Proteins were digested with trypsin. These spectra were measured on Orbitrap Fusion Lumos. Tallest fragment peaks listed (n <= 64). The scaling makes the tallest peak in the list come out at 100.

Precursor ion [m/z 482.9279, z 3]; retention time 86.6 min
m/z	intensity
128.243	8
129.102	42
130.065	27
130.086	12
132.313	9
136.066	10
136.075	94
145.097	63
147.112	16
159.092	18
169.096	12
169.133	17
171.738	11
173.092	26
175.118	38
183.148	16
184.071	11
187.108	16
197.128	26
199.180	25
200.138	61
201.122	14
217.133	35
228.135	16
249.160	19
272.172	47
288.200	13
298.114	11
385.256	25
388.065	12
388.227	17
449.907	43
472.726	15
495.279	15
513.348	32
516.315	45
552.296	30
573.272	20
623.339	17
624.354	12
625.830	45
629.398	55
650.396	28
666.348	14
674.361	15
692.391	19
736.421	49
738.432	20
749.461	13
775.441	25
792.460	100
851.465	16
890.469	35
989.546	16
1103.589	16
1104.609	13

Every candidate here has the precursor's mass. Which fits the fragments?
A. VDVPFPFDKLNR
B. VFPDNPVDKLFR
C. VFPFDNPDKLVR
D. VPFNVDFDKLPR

Best fit: D
b and y ions with a match: 2 for A, 5 for B, 4 for C and 14 for D.

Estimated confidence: 99%
Annotation:
mz,ion
169.13,a2
175.12,y1
197.13,b2
272.17,y2
385.26,y3
388.23,y6 2+
449.91,y11 3+
495.28,y8 2+
513.35,y4
552.30,y9 2+
625.83,y10 2+
674.36,y11 2+
775.44,y6
890.47,y7
989.55,y8
1103.59,y9